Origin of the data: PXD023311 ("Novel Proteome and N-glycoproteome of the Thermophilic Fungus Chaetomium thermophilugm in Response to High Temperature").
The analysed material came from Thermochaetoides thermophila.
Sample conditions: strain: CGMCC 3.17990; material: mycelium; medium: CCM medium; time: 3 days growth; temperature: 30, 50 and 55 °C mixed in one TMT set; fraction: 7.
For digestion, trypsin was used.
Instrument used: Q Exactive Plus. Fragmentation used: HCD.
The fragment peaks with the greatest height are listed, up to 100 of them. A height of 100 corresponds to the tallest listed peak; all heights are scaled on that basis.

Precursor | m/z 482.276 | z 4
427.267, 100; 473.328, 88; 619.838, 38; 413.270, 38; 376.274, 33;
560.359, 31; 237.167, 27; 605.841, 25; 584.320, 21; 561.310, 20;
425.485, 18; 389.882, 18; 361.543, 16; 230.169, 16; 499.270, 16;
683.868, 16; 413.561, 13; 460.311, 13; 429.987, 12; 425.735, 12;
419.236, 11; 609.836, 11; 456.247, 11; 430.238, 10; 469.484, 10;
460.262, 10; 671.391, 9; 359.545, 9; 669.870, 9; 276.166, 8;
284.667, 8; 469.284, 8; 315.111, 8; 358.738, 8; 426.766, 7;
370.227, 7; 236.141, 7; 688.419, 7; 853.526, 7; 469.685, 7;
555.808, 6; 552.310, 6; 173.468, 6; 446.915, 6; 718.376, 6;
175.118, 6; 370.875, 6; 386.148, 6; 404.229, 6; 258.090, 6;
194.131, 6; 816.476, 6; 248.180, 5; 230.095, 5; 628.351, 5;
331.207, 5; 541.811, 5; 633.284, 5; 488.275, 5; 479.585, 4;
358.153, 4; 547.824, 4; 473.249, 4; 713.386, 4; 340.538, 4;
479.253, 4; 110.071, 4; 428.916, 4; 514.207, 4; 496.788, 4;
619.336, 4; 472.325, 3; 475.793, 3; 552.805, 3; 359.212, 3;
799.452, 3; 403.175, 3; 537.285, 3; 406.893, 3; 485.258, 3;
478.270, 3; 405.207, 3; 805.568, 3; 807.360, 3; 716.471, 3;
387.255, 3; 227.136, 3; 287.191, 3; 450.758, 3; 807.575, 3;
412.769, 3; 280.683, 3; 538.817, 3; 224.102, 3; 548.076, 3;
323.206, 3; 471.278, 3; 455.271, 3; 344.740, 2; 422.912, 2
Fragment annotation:
- y1 +K[TMT6plex], 376.274
- y2 +P, 473.328
- y2++, 237.167
- y3 +S, 560.359
- y3++, 280.683
- y4 +Q, 688.419
- y6 +GA, 816.476
- y8++ +PC[Carbamidomethyl], 537.285
- b1 +[TMT6plex]-E, 359.212
- b2 +K[TMT6plex], 716.471
- b2++, 358.738
- b3 +H, 853.526
- b3++, 427.267
- b4++ +P, 475.793
- b5++ +C[Carbamidomethyl], 555.808
- b5+++, 370.875
- b6++ +G, 584.320
- b6+++, 389.882
- b7++ +A, 619.838
- b7+++, 413.561
- b8++ +Q, 683.868
- b8+++, 456.247
- b9+++ +S, 485.258
- y4-NH3, 671.391
- y6-NH3, 799.452
- b9-H2O++, 718.376
- internal-PC[Carbamidomethyl]-CO, 230.095
- internal-PC[Carbamidomethyl], 258.090
- internal-PC[Carbamidomethyl]G, 315.111
- internal-PC[Carbamidomethyl]GA, 386.148
- internal-PC[Carbamidomethyl]GAQ, 514.207
- immonium H, 110.071
- tag ion, 230.169
Candidate peptides: {"[TMT6plex]-EK[TMT6plex]HPC[Carbamidomethyl]GAQSPK[TMT6plex]": "99%"}
Calculated monoisotopic mass: 1925.0762 Da | Share of listed intensity explained: 53% | Cleavages seen: 10 of 10 | Protein: DUF7707 domain-containing protein (CTHT_0056530, G0SCA5) | Position in protein: 115-125 | Stretches of unproven order: none